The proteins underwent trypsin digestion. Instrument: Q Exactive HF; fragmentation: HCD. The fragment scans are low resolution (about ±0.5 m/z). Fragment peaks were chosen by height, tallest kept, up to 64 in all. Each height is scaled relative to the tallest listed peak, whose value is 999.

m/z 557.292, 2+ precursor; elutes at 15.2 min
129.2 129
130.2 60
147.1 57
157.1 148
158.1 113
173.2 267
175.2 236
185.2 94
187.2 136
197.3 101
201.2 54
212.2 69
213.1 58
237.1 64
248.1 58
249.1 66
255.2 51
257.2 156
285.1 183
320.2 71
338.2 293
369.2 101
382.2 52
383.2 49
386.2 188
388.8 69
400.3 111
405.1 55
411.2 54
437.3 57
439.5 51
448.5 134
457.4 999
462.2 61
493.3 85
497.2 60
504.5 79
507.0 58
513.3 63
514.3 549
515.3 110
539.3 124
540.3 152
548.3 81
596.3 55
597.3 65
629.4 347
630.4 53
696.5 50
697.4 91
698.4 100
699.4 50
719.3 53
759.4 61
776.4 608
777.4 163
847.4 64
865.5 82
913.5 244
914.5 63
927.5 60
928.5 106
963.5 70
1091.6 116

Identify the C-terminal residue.
It is arginine (R).

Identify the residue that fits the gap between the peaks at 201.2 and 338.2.
The gap comes to 137.0. The residue that fits is histidine (H), residue mass 137.1.

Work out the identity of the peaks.
  157.1 y1-H2O
  173.2 a2
  175.2 y1
  201.2 b2
  320.2 b3-H2O
  338.2 b3
  369.2 y3-NH3
  386.2 y3
  388.8 y6 2+
  448.5 y7-H2O 2+
  457.4 y7 2+
  507.0 y8 2+
  514.3 y4
  515.3 y4 iso1
  548.3 precursor-H2O 2+
  629.4 y5
  630.4 y5 iso1
  759.4 y6-NH3
  776.4 y6
  777.4 y6 iso1
  913.5 y7
  914.5 y7 iso1

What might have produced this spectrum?
TVHFDKPNR - confident